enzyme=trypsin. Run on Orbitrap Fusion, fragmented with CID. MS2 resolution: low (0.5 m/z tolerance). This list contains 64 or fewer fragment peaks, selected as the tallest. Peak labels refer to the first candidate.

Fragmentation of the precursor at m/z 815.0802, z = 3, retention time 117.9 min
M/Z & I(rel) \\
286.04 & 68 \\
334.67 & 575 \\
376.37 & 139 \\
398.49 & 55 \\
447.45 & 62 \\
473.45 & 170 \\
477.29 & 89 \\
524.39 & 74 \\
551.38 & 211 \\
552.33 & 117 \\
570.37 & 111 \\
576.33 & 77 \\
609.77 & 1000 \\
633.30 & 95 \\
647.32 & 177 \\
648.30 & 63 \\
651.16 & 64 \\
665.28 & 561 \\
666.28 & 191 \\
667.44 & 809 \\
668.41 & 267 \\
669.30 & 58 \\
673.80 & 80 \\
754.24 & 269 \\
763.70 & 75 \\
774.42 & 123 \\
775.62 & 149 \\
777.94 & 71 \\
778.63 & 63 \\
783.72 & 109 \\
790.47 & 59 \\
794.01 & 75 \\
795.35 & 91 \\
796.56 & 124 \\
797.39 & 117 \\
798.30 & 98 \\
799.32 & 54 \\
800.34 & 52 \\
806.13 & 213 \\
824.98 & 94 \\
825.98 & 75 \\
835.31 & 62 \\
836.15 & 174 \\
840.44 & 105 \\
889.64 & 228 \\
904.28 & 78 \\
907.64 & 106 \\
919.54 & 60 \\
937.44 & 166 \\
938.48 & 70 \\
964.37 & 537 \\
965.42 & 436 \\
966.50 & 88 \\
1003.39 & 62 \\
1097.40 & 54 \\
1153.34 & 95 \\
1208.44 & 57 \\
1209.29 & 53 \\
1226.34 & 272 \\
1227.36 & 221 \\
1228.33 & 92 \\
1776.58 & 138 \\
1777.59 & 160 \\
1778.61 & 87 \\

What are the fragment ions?
376.37 [y1], 473.45 [y2], 570.37 [y3], 286.04 [y3²⁺], 667.44 [y4], 334.67 [y4²⁺], 795.35 [y5], 398.49 [y5²⁺], 609.77 [y9²⁺], 673.80 [y10²⁺], 754.24 [y11²⁺], 835.31 [y12²⁺], 774.42 [b7], 1097.40 [b9], 1226.34 [b10], 775.62 [b13²⁺], 824.98 [b14²⁺], 1776.58 [b15], 919.54 [b8-H2O], 1208.44 [b10-H2O], 633.30 [a6], 665.28 [y10-H2O²⁺ or y10-NH3²⁺], 937.44 [b8 or b16²⁺], 668.41 [y4 M+1], 1209.29 [b10-H2O M+1], 1227.36 [b10 M+1], 1777.59 [b15 M+1]

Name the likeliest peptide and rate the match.
  TLTETDLYC(cam)EPPEVQPPPK(tmt) | 0.99

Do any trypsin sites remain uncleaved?
It has none.

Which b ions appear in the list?
b7, b9, b10, b13, b14 and b15.

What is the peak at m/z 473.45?
It is y2 at m/z 473.45: the last 2 residues (PK), charge 1+.